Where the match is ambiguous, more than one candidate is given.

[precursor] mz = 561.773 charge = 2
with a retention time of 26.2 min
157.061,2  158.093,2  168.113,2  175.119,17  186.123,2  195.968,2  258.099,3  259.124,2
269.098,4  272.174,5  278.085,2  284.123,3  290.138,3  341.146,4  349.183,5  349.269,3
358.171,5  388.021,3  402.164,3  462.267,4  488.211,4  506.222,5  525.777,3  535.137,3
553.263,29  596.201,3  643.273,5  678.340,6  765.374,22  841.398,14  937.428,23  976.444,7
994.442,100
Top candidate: KGGDSSEISSR (99%)
Mods: none | Calculated monoisotopic mass: 1121.5313 Da | Share of listed intensity explained: 75% | Bonds covered: 7 of 10 | Neutral mass: 1121.531 Da
Marked peaks: 175.12 (y1 +R); 349.18 (y3 +SS); 462.27 (y4 +I); 678.34 (y6 +SE); 765.37 (y7 +S); 937.43 (y9 +GD); 994.44 (y10 +G); 186.12 (b2 +KG); 358.17 (b4 +GD); 158.09 (y1-NH3); 168.11 (b2-H2O); 341.15 (b4-NH3); 643.27 (b7-H2O); 553.26 (p-NH3++)

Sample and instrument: Material from Arabidopsis thaliana was analysed. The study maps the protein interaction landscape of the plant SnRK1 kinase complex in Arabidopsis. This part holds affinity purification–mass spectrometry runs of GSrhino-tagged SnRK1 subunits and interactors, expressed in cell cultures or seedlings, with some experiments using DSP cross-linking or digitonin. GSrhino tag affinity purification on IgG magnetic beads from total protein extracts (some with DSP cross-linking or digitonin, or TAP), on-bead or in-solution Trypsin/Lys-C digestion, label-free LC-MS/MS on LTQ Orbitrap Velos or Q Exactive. Proteolysis: trypsin.